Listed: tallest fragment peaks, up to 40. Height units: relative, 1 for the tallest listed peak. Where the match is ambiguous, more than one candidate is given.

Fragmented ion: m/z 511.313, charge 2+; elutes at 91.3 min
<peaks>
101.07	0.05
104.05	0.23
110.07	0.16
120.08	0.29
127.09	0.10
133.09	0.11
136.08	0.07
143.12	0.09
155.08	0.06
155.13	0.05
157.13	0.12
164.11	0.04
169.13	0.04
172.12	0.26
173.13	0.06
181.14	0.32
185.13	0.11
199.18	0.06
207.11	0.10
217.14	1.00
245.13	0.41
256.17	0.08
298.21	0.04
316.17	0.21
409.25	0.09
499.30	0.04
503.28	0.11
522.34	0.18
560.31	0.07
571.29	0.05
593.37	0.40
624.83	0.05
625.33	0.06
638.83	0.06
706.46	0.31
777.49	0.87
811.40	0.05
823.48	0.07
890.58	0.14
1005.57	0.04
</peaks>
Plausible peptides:
#1 MLALALLDR(+6)	high, 99%
Elemental formula: C39[13C]6H82N12O12S
Share of listed intensity explained: 70%
Backbone bonds with an ion: 7 of 8
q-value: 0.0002
Protein: Nuclear pore complex protein Nup205 (NUP205, Q92621)
Organism: Homo sapiens
Neutral mass: 1020.611 Da
Order taken from the database: L7-D8
Assignments: 217.14: a2+, 777.49: y7+, 245.13: b2+, 593.37: y5+, 181.14: y1+, 706.46: y6+, 104.05: imm. M, 316.17: b3+, 522.34: y4+, 890.58: y8+, 157.13: int LA-CO, 185.13: int LA, 409.25: y3+, 256.17: int ALA, 823.48: b8-H2O+, 298.21: int LAL, 164.11: y1-NH3+

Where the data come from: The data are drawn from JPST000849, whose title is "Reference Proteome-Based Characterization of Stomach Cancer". The sample originates from Homo sapiens. Recorded for this sample: strain: SNU-1; material: cells; health: stomach cancer; fraction: fraction 7. Digestion was done with trypsin. The instrument was Q Exactive, and the fragmentation method was HCD.